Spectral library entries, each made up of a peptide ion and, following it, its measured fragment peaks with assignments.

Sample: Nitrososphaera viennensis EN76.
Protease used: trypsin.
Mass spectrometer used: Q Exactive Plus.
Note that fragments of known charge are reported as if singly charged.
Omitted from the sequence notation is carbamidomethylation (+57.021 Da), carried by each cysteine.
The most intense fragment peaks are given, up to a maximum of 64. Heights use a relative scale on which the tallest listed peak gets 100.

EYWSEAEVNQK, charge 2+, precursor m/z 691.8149
159.092/100 [W immonium]
265.119/46 [a2]
904.435/37 [y8]
389.214/24 [y3]
688.362/21 [y6]
130.065/16
247.108/13
136.076/12 [Y immonium]
796.443/11
817.397/11 [y7]
293.113/10 [b2]
1090.513/10 [y9]
242.149/9
617.322/6 [y5]
129.102/6 [y1-H2O]
187.087/5
461.182/4 [b3-H2O]
488.284/4 [y4]
978.536/4
147.113/3 [y1]
171.112/3
627.154/3
300.154/3 [int(AEV)]
1042.509/3
904.600/3
887.411/2 [y8-NH3]
1359.173/2
143.118/2
1342.739/2
669.198/2
637.169/2
1381.462/2
241.911/2
274.118/2 [int(WS)]
176.492/2
465.718/2
114.280/2
243.109/2 [int(NQ)]
153.955/2
217.082/2 [int(SE)]
227.936/2
130.086/2 [y1-NH3]
96.355/2
149.671/2
125.898/2
Reliability: 0.99

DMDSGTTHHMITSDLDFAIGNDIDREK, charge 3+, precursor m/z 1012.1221
946.460/100 [y8]
1059.541/58 [y9]
1758.726/36 [b16 13C]
1130.572/33 [y10]
879.359/31 [b16++]
432.257/20 [y3]
1757.731/19 [b16]
219.080/17 [a2]
288.203/13
889.436/11 [y7]
982.370/11 [b9]
1226.495/9 [b11]
1277.645/8 [y11]
1975.824/8 [b18]
765.303/7 [b14++]
660.370/7 [y5]
870.355/6 [b16-H2O++]
1392.689/6 [y12]
639.828/6
930.413/4
1529.607/4 [b14]
929.433/4 [y8-NH3]
1227.517/4
547.281/4 [y4]
222.841/3
775.386/3 [y6]
1808.892/3 [y16]
557.211/3 [b10++]
3085.959/3
953.886/3
2719.887/3
1545.091/3
532.220/3
2037.483/3
1486.009/3
530.275/2 [y9++]
827.318/2
821.840/2 [b15++]
269.354/2
240.725/2
255.999/2
Reliability: 0.99

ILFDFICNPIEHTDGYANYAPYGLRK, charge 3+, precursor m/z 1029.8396
733.436/100 [y6]
227.176/68 [b2]
2861.326/59 [y24]
2339.087/54 [y20]
804.470/43 [y7]
376.187/43 [int(LFD)]
2060.048/39
410.169/38 [int(FDF)]
2065.014/35 [y18]
1081.580/30 [y9]
1372.701/28 [y12]
2714.282/28 [y23]
263.103/26 [int(FD)]
489.270/25 [b4]
1726.822/23
523.255/21 [int(LFDF)]
1152.608/19 [y10]
608.344/17 [a5]
1227.092/15
233.165/13 [int(LF-CO)]
1300.629/11
2180.065/11
636.337/9 [b5]
495.260/9
1725.839/8 [y15]
605.342/8
1373.724/7
374.245/7 [b3]
1588.776/7 [y14]
1589.756/7
1487.711/6 [y13]
1488.736/6
1291.615/5 [y22-NH3++]
340.186/5 [int(PIE)]
960.001/5
693.337/5
1162.029/4
261.159/4 [int(LF)]
223.487/4
275.081/4 [int(CN)]
2070.780/4
1156.564/4
1109.967/4
968.541/4
1161.549/3 [y20-NH3++]
329.224/3
928.431/3
759.843/3
301.228/3
906.050/3
325.186/3 [int(NPI)]
235.108/3 [int(YA)]
485.213/3
402.737/3 [y7++]
303.216/3 [y2]
367.225/3 [y6++]
638.337/3
457.226/3
473.313/3 [y4]
Reliability: 0.99

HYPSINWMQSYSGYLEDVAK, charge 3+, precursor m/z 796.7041
712.341/100 [b6]
898.421/87 [b7]
301.129/75 [b2]
981.490/75 [y9]
894.457/55 [y8]
1231.586/45 [y11]
273.134/33 [a2]
598.298/32 [b5]
1029.464/31 [b8]
674.373/30 [y6]
1144.554/29 [y10]
583.382/27
432.245/25 [y4]
561.287/23 [y5]
1359.646/19 [y12]
223.108/16 [int(SY-CO)]
218.150/16 [y2]
412.218/16 [int(PSIN)]
837.433/15 [y7]
1342.624/15 [y12-NH3]
484.314/15
317.218/14 [y3]
870.427/14 [a7]
1226.541/13 [b10-H2O]
565.370/12
900.415/12
246.127/11
1157.517/10 [b9]
308.124/9 [int(YSG)]
260.109/9 [int(MQ)]
1343.608/9
198.088/8 [int(QS-H2O)]
580.289/8 [b5-H2O]
664.437/7
284.102/7
187.086/7
251.102/6 [int(SY)]
665.276/6
358.160/6 [int(LED)]
216.097/6 [int(QS)]
1244.544/6 [b10]
551.354/5
682.449/5
764.340/5
385.244/5
452.286/5
329.128/5
570.303/5 [a5]
1233.578/4
470.297/4
671.318/4 [y12-H2O++]
1490.697/4
581.279/3
1495.773/3
485.214/3 [b4]
983.483/3
371.228/3
466.301/3
243.134/3 [int(LE)]
446.186/3 [int(WMQ)]
647.265/2
881.398/2 [b7-NH3]
569.365/2
747.405/2
Reliability: 0.99